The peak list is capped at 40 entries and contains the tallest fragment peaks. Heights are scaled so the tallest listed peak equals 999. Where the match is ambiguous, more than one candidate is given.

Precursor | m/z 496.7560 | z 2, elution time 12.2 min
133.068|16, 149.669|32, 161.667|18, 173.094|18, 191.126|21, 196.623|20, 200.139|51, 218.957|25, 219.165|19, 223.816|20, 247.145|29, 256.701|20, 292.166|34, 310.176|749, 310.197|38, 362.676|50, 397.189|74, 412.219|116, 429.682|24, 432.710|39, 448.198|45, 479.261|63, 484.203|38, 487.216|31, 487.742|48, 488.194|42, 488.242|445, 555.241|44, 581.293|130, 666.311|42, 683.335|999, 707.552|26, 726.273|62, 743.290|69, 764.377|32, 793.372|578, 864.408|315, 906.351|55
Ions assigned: b(2) (200.139), b(5)-18^2+ (247.145), y(2)-18 (292.166), y(2) (310.176), y(7)^2+ (397.189), b(4) (412.219), y(8)^2+ (432.710), int(PDVGD) (484.203), prec-17^2+ (488.242), y(5) (581.293), b(7)-17 (666.311), b(7) (683.335), y(7) (793.372), y(8) (864.408)
Candidates:
#1 KAPDVGDYK 98%
Molecular formula: C44H69N11O15
Monoisotopic mass: 991.4975 Da
From protein: Iron-sulfur cluster assembly SufBD family protein SAV0846 (SAV0846, Q99VF9)
Location: 4-12

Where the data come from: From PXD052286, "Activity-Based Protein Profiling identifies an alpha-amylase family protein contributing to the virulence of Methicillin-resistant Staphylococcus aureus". The sample analysed here came from Staphylococcus aureus. Conditions of this sample: strain: USA300 JE2; material: cells; medium: tryptic soy agar with 100 mM MgCl2; time: 24 h growth; extract: streptavidin enrichment of probe-labelled proteins. The protease here was trypsin. Peptides were fragmented with CID and the spectra were recorded on LTQ Orbitrap.